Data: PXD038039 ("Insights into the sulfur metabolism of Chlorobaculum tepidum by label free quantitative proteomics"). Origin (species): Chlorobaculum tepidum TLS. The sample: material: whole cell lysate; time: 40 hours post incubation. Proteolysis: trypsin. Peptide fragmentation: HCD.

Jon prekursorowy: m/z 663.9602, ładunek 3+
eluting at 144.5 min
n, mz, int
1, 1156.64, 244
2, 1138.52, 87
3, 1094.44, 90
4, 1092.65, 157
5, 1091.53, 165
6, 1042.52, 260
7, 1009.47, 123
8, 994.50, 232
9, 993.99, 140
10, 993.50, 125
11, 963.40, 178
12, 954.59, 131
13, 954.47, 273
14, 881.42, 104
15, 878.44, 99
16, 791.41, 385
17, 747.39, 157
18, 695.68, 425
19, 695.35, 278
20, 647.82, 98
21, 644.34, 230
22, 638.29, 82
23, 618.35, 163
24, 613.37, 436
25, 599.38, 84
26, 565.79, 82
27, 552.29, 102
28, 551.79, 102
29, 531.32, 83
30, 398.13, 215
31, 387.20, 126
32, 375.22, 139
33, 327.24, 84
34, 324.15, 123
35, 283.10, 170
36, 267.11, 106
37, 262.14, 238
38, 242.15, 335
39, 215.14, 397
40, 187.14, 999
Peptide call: EGNDLWHEMMESGVIDK, 99%
Modifications: none
Elemental formula: C84H128N22O30S2
Theoretical neutral mass: 1988.8608 Da
Precursor mass error: -1.0 ppm
Explained intensity: 23%
Bond coverage: 9 of 16
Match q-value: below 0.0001
Source protein: ATP synthase subunit beta 2 (atpD2, Q8KAC9)
Position in protein: 187-203
Taxon: Chlorobaculum tepidum
Neutral mass: 1988.859 Da
Fragment annotation:
| m/z | ion |
|---|---|
| 262.14 | y2 |
| 375.22 | y3 |
| 531.32 | y5 |
| 618.35 | y6 |
| 747.39 | y7 |
| 878.44 | y8 |
| 1009.47 | y9 |
| 1138.52 | y10 |
| 638.29 | y11++ |
| 283.10 | b3-H2O |
| 398.13 | b4-H2O |
| 963.40 | b8-H2O |
| 1094.44 | b9-H2O |
Likely interfering peptide: TLLGALPPKGQQLEDHYFGSIPDR (4+, m/z 663.85): b2 215.14, y3 387.20, y6 644.34, y7 791.41, y8 954.47, y9 1091.53